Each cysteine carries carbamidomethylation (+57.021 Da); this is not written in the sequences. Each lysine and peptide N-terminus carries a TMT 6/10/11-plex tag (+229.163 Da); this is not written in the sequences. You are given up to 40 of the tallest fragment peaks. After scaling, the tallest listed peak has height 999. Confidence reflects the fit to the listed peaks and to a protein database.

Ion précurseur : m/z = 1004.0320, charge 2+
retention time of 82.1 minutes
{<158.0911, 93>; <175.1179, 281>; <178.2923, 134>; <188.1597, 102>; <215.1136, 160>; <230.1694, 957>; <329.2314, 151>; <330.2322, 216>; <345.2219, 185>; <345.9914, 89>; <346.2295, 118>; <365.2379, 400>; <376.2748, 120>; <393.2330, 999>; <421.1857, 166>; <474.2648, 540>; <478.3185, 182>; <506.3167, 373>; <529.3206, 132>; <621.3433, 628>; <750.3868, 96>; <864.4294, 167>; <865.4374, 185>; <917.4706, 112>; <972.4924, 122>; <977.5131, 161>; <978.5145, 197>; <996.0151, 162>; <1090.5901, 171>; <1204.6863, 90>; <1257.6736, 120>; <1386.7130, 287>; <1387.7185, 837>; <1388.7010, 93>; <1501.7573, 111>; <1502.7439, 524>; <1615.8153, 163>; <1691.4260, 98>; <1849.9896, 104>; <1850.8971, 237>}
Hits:
1) YIN(deam)ENLIINTDELGR - very strong
Elemental formula: C85[13C]4H144N21[15N]O30; Calculated mass: 2006.0523 Da; Precursor error: -1.4 ppm; Explained intensity: 64%; Cleavages seen: 10 of 14; Neutral mass: 2006.049 Da; Order taken from the database: I8-D11, L13-G14
Peak identities: {"393.23": "b1+", "230.17": "tag ion", "621.34": "b3+", "474.26": "y4+", "365.24": "a1+", "506.32": "b2+", "1386.71": "y12+", "175.12": "y1+", "978.51": "b6+ M+1", "345.22": "y3+", "865.44": "b5+ M+1", "478.32": "a2+", "1090.59": "b7+", "864.43": "b5+", "977.51": "b6+", "215.11": "y2-NH3+", "1257.67": "y11+", "917.47": "y8+", "1501.76": "y13+", "750.39": "b4+", "158.09": "y1-NH3+"}

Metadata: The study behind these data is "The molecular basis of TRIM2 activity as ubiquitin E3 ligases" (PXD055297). The study's record names Homo sapiens and Mus musculus. The sample: method: TMT isobaric labelling, high pH reversed-phase fractionation, nanoLC-MS/MS DDA; fraction: fraction 10. The protein sample was treated with trypsin for digestion. MS2 fragmentation method: HCD.